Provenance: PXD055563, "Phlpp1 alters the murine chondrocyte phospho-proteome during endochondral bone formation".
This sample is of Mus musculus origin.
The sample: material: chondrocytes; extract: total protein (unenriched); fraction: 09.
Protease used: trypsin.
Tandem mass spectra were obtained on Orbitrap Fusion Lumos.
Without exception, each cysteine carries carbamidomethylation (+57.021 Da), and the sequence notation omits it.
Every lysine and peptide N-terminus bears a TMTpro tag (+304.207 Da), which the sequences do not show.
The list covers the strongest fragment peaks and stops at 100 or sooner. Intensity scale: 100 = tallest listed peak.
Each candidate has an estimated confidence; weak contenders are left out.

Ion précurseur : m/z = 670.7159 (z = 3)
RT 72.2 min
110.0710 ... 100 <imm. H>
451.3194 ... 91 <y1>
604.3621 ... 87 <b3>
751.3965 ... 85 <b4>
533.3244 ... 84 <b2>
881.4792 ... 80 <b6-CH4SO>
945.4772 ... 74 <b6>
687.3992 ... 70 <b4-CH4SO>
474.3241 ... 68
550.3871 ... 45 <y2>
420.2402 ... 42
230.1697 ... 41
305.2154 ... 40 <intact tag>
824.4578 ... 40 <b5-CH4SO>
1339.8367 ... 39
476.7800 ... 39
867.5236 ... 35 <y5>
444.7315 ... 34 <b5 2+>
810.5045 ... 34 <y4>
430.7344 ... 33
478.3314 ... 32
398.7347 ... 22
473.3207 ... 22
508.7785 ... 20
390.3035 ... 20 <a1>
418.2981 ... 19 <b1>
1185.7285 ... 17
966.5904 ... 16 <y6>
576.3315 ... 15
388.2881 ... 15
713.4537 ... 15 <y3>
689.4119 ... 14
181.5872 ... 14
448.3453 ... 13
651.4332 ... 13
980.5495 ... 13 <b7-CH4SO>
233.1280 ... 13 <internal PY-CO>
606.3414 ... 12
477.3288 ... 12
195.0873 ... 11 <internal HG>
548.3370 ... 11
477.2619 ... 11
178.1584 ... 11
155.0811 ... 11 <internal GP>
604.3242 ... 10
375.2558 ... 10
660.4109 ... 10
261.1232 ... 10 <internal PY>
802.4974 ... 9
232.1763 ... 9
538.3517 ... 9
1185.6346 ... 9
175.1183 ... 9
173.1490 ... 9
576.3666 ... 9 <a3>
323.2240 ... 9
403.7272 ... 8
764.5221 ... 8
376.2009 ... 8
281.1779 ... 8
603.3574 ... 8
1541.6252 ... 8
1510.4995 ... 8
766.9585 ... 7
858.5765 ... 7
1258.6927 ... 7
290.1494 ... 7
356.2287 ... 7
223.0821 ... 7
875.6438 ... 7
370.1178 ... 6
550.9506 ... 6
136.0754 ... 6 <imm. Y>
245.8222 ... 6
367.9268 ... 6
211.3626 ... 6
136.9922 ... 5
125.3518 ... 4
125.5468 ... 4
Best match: IDAM[+15.9949]HGVVGPYVK (high)
PTMs: oxidation on M4
Molecular formula: C79[13C]14H150N18[15N]4O24S
Theoretical neutral mass: 2009.1265 Da
Error: -0.3 ppm
Explained intensity: 58%
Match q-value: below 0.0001
Taxon: Mus musculus
Neutral mass: 2009.126 Da